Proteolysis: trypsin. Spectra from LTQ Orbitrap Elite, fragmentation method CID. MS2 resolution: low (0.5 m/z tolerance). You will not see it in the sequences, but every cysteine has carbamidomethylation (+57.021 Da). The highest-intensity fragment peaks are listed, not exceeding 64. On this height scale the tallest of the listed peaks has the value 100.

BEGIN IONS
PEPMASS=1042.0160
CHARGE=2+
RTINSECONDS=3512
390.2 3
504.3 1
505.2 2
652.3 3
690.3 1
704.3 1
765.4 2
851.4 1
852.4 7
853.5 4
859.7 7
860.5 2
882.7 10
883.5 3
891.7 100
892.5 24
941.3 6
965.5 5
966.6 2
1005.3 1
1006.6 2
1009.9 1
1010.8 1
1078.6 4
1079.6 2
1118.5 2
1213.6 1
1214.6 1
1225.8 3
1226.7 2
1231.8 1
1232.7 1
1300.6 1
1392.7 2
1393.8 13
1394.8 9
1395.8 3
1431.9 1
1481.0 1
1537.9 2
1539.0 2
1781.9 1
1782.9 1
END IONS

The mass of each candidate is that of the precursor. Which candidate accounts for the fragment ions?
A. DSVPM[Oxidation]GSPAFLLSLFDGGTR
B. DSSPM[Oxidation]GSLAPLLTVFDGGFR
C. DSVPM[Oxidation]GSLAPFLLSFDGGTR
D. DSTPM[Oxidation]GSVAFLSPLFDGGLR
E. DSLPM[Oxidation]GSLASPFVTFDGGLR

Which one? A, DSVPM[Oxidation]GSPAFLLSLFDGGTR.

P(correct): 99%
Peak labels:
m/z 390.2: y4
m/z 505.2: y5
m/z 652.3: y6
m/z 765.4: y7
m/z 852.4: y8
m/z 965.5: y9
m/z 1078.6: y10
m/z 1225.8: y11
m/z 1393.8: y13
m/z 891.7: y17++
m/z 941.3: y18++
m/z 690.3: b7
m/z 1118.5: b11
m/z 882.7: y17-H2O++
m/z 1213.6: b12-H2O
m/z 1300.6: b13-H2O
m/z 853.5: y8 isotope
m/z 966.6: y9 isotope
m/z 1079.6: y10 isotope
m/z 1214.6: b12-H2O isotope
m/z 1226.7: y11 isotope
m/z 1394.8: y13 isotope